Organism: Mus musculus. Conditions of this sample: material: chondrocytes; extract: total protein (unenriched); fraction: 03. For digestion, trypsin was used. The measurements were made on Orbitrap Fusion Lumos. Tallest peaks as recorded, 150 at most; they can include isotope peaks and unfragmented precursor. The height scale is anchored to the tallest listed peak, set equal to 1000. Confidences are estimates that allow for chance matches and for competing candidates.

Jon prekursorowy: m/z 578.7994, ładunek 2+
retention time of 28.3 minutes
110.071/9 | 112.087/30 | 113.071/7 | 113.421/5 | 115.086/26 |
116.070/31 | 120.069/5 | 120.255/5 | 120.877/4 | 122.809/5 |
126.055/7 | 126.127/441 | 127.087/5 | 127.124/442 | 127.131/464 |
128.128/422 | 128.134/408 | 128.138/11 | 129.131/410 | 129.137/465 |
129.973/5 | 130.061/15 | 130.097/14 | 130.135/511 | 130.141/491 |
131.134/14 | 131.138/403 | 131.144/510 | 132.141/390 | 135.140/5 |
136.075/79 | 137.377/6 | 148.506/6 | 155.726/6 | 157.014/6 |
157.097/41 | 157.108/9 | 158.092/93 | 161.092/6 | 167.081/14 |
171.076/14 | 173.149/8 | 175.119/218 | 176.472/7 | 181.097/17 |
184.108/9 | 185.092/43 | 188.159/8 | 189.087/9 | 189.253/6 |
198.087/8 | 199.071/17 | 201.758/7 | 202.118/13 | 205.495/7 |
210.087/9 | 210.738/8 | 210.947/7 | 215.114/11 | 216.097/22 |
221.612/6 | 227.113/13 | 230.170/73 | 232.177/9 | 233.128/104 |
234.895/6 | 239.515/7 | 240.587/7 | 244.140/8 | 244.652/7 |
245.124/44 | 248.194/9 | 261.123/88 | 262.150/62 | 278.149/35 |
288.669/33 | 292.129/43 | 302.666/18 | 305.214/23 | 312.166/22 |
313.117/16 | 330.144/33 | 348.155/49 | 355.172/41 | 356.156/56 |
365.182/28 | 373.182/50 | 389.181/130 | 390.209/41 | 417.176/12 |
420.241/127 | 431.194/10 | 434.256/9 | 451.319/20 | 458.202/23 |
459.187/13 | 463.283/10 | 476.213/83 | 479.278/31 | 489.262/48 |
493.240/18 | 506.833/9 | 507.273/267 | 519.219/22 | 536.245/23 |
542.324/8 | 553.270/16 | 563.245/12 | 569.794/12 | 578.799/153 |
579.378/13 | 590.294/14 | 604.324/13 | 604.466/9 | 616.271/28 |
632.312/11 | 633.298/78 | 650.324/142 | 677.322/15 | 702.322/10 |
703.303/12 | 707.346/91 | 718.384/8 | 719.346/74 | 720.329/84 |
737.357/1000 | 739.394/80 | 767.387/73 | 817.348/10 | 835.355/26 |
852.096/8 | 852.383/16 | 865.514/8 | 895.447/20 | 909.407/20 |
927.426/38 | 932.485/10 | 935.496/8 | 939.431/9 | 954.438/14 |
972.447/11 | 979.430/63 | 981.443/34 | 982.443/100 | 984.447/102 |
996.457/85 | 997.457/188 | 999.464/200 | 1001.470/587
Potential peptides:
  [TMTpro]-DSPYQSR (confidence 0.99)
PTMs: a TMTpro tag on the N-terminus; Chemical formula: C43[13C]7H78N12[15N]2O17; Mass error: -0.2 ppm; Intensity explained: 77%; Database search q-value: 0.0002; Taxon: Mus musculus; Observed mass: 1155.584 Da
Explained peaks: 112.09 [imm. R-17], 126.13 [tag reporter], 127.12 [tag reporter], 127.13 [tag reporter], 128.13 [tag reporter], 128.13 [tag reporter], 128.14 [tag reporter], 129.13 [tag reporter], 129.14 [tag reporter], 130.14 [tag reporter], 130.14 [tag reporter], 131.13 [tag reporter], 131.14 [tag reporter], 131.14 [tag reporter], 132.14 [tag reporter], 136.08 [imm. Y], 157.10 [int(SP-28)], 157.11 [y1-18], 158.09 [y1-17], 167.08 [int(SP-18)], 175.12 [y1], 185.09 [int(SP)], 198.09 [int(QS-18)], 216.10 [int(QS)], 233.13 [int(PY-28)], 244.14 [y2-18], 245.12 [y2-17], 261.12 [int(PY)], 262.15 [y2], 292.13 [int(YQ)], 305.21 [whole tag], 330.14 [int(SPY-18)], 348.16 [int(SPY)], 373.18 [y3-17], 389.18 [int(PYQ)], 390.21 [y3], 420.24 [b1], 476.21 [int(SPYQ)], 479.28 [a2], 489.26 [b2-18], 507.27 [b2], 536.25 [y4-17], 553.27 [y4], 569.79 [p-18^2], 578.80 [p^2], 604.32 [b3], 632.31 [y5-18], 633.30 [y5-17], 650.32 [y5], 719.35 [y6-18], 720.33 [y6-17], 737.36 [y6], 739.39 [a4], 767.39 [b4], 895.45 [b5]